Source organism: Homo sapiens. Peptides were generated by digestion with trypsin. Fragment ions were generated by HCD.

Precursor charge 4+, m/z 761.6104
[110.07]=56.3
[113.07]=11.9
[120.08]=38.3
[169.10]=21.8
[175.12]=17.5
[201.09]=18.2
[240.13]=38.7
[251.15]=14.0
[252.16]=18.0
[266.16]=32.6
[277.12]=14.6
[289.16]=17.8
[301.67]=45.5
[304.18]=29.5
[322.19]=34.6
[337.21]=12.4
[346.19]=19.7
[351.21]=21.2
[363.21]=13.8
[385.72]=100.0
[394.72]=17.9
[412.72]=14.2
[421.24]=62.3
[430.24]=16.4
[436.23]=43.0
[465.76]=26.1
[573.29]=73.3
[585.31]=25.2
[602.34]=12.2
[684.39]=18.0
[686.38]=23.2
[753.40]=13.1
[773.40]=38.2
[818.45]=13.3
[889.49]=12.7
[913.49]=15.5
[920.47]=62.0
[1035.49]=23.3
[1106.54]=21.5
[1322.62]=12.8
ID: [Acetyl]-ALHPAAVSAAAEFENAESEADFSIHFNR
Match confidence: 0.90
Modified residues: acetylation on the N-terminus
Theoretical neutral mass: 3042.4108 Da
Precursor mass error: +0.6 ppm
Peaks accounted for:
[110.07]=56.3 = immonium H
[113.07]=11.9 = ?
[120.08]=38.3 = immonium F
[169.10]=21.8 = internal-PA
[175.12]=17.5 = y1
[201.09]=18.2 = internal-AE
[240.13]=38.7 = internal-PAA
[251.15]=14.0 = internal-LH
[252.16]=18.0 = ?
[266.16]=32.6 = ?
[277.12]=14.6 = internal-EF
[289.16]=17.8 = y2
[301.67]=45.5 = ?
[304.18]=29.5 = ?
[322.19]=34.6 = ?
[337.21]=12.4 = ?
[346.19]=19.7 = b3-H2O
[351.21]=21.2 = ?
[363.21]=13.8 = ?
[385.72]=100.0 = ?
[394.72]=17.9 = ?
[412.72]=14.2 = ?
[421.24]=62.3 = ?
[430.24]=16.4 = ?
[436.23]=43.0 = y3
[465.76]=26.1 = ?
[573.29]=73.3 = y4
[585.31]=25.2 = b6-H2O
[602.34]=12.2 = ?
[684.39]=18.0 = b7-H2O
[686.38]=23.2 = y5
[753.40]=13.1 = ?
[773.40]=38.2 = y6
[818.45]=13.3 = ?
[889.49]=12.7 = ?
[913.49]=15.5 = b10-H2O
[920.47]=62.0 = y7
[1035.49]=23.3 = y8
[1106.54]=21.5 = y9
[1322.62]=12.8 = y11